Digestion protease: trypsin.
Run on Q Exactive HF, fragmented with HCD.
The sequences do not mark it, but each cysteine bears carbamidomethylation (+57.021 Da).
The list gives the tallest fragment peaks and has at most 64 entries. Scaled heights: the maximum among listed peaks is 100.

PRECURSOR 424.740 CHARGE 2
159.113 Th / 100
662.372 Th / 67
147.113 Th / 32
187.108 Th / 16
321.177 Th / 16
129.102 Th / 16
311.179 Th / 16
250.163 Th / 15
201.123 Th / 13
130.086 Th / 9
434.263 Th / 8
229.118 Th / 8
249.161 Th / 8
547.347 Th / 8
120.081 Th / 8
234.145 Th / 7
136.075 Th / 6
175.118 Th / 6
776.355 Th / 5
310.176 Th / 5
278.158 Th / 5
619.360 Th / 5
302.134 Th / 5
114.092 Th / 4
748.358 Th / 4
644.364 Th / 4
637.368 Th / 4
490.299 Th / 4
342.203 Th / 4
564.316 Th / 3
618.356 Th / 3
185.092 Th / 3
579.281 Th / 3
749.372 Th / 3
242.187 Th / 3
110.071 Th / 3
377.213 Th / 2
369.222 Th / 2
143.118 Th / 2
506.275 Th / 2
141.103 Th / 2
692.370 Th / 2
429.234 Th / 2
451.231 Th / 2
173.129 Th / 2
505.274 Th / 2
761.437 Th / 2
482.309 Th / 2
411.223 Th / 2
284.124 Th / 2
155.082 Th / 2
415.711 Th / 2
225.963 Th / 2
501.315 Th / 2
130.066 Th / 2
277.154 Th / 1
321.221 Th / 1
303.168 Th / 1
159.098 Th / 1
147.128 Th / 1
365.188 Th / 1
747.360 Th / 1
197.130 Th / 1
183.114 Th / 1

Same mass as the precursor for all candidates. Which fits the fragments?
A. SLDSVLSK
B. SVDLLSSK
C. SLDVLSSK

B; SVDLLSSK. The b and y ion matches total 4 for A, 9 for B and 6 for C.

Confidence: secure, 99%
Peak labels:
- y1-H2O, 129.10
- y1-NH3, 130.09
- y1, 147.11
- a2, 159.11
- int. LS-CO, 173.13
- int. LS-H2O, 183.11
- b2, 187.11
- int. LS, 201.12
- int. DL, 229.12
- y2, 234.15
- b3-H2O, 284.12
- b3, 302.13
- y3-H2O, 303.17
- y3, 321.18
- int. DLL, 342.20
- int. DLLS, 429.23
- y4, 434.26
- y5, 547.35
- y6-H2O, 644.36
- y6, 662.37
- y7, 761.44